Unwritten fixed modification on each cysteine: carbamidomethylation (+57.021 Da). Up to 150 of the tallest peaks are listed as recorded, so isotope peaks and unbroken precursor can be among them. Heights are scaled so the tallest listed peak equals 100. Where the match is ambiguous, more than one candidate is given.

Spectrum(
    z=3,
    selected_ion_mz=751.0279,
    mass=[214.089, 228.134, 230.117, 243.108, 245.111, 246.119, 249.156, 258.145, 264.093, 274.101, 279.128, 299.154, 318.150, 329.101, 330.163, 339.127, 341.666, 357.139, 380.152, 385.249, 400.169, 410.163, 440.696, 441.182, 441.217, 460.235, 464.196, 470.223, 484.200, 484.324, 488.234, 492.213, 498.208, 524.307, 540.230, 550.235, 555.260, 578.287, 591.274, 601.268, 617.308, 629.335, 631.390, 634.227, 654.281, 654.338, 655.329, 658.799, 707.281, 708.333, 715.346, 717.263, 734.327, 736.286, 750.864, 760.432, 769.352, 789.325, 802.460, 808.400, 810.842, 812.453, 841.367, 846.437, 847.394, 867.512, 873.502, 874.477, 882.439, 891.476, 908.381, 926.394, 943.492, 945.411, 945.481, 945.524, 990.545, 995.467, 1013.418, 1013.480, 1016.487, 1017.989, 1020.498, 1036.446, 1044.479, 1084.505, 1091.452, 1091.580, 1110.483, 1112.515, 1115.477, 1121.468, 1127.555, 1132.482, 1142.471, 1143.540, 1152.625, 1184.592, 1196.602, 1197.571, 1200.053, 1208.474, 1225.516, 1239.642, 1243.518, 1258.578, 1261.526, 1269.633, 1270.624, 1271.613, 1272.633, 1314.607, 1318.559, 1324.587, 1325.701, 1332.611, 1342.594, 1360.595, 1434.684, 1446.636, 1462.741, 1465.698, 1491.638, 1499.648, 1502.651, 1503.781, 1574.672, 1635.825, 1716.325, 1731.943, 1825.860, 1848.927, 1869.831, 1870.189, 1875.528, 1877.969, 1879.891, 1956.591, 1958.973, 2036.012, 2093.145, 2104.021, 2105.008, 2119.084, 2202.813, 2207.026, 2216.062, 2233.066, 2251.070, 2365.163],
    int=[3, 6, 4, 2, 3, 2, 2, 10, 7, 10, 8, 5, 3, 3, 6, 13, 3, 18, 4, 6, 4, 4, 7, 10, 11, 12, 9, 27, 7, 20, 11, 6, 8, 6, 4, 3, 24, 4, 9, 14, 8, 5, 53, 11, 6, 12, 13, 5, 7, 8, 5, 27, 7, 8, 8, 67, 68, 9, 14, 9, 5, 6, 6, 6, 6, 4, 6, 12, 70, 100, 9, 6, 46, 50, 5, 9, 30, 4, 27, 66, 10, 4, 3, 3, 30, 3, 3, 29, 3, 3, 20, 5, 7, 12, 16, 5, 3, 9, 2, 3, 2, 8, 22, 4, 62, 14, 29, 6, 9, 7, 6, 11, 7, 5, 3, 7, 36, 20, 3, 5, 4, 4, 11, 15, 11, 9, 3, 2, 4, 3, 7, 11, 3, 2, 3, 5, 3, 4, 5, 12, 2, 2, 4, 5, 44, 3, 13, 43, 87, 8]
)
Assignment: ESGEKEEHSFTVMEFVLPR (secure, 99%)
Mods: none
Monoisotopic mass: 2250.0627 Da
Error: -0.4 ppm
Share of listed intensity explained: 36%
Bonds covered: 13 of 18
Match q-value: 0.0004
Organism: Mus musculus
Neutral mass: 2250.062 Da
Order taken from the database: E1-S2, K5-E7, L17-R19
Peak identities: 274.101: b3; 385.249: y3; 484.324: y4; 498.208: b9-H2O^2; 631.390: y5; 654.338: y11-H2O^2; 760.432: y6; 789.325: b7; 810.842: b14^2; 891.476: y7; 908.381: b8-H2O; 926.394: b8; 990.545: y8; 1013.418: b9; 1017.989: y17^2; 1091.580: y9; 1142.471: b10-H2O; 1243.518: b11-H2O; 1261.526: b11; 1325.701: y11; 1332.611: a12; 1342.594: b12-H2O; 1360.595: b12; 1462.741: y12; 1491.638: b13; 1848.927: y15; 2104.021: y18-H2O; 2105.008: y18-NH3; 2251.070: precursor

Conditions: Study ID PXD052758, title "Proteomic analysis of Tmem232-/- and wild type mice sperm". The sample was prepared from Mus musculus. Experimental condition: material: sperm from caudal epididymis; time: 8 weeks old; multiplexed genotypes: Tmem232 knockout and wild type. For digestion, trypsin was used. The mass spectrometer was timsTOF Pro. Note that fragments of known charge are reported as if singly charged.